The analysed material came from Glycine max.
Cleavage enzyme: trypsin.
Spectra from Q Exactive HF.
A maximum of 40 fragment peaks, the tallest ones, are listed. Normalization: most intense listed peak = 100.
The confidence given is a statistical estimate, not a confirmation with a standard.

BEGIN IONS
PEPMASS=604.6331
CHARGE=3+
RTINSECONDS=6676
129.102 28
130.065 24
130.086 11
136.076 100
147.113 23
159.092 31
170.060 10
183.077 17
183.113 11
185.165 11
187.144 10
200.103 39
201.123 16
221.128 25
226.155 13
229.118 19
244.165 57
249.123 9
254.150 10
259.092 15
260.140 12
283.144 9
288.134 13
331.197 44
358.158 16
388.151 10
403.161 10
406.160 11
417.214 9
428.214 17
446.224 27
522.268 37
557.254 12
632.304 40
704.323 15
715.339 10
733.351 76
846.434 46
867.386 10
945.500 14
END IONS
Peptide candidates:
1. AQVEEFYVITWDSPK, 0.99
Error: -0.2 ppm
Explained intensity: 82%
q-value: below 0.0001
Neutral mass: 1810.877 Da
Residues the ladder does not order: A1-Q2, V3-E4
Assigned peaks:
147.11 y1
244.17 y2
331.20 y3
446.22 y4
632.30 y5
733.35 y6
846.43 y7
945.50 y8
200.10 b2
428.21 b4
557.25 b5
704.32 b6
867.39 b7
129.10 y1-H2O
130.09 y1-NH3
226.16 y2-H2O
715.34 y6-H2O
183.08 b2-NH3
201.12 int VE-CO
229.12 int VE
259.09 int EE
260.14 int TW-CO
288.13 int TW
358.16 int VEE
388.15 int EEF-H2O
403.16 int TWD
406.16 int EEF
136.08 imm(Y)
159.09 imm(W)